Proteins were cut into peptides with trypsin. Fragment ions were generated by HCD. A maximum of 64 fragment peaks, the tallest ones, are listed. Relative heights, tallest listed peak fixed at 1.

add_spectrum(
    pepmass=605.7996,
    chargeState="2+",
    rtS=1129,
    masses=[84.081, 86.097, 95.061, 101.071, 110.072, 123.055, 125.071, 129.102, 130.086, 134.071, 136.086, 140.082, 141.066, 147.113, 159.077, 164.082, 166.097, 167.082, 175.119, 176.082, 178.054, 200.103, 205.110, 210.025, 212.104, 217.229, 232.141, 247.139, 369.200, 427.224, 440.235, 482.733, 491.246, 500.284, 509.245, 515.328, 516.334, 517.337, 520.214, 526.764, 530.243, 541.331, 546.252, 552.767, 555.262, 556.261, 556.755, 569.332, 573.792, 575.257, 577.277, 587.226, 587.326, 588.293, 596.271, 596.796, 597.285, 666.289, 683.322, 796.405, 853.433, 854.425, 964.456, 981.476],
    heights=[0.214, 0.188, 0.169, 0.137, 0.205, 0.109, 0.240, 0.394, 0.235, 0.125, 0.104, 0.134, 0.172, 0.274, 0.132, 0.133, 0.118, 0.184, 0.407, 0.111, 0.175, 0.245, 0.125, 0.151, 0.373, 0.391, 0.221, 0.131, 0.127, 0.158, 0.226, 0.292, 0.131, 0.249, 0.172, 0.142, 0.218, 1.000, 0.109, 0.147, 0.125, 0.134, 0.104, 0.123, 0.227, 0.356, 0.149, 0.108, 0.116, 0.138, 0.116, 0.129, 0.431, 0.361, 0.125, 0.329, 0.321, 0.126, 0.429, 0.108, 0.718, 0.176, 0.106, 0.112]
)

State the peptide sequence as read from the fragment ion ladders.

A precursor at m/z 605.7996 with charge 2+ means a neutral mass of 1209.585 Da.

Take water plus a proton (19.018) as the start and read the y series from the C-terminus:
y1 175.119: +156.101 = R
y2 232.141: +57.022 = G
y3 369.200: +137.059 = H
y4 440.235: +71.035 = A
y5 555.262: +115.027 = D
y6 683.322: +128.060 = Q
y7 796.405: +113.083 = L/I
y8 853.433: +57.028 = G
y9 981.476: +128.043 = Q
MH+ minus the last y ion: 229.12 = possibly Q + T

Partial sequence: <gap 229.12>QGLQDAHGR. Each L may be isoleucine.

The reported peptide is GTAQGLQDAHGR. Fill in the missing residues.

GTA weighs 229.106, for the gap of 229.12.
The whole peptide comes to 1209.585 Da, against 1209.585 measured.

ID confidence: 99%
Matched peaks: y1 175.12 | y2 232.14 | y3 369.20 | y4 440.24 | y5 555.26 | y6 683.32 | y7 796.41 | y8 853.43 | y8^2 427.22 | y9 981.48 | y9^2 491.25 | y10^2 526.76 | b2 159.08 | y6-NH3 666.29 | y9-NH3 964.46 | y9-NH3^2 482.73 | b2-H2O 141.07 | b3-H2O 212.10 | prec-H2O^2 596.80 | prec-NH3^2 597.29 | imm L/I 86.10 | imm Q 101.07 | imm H 110.07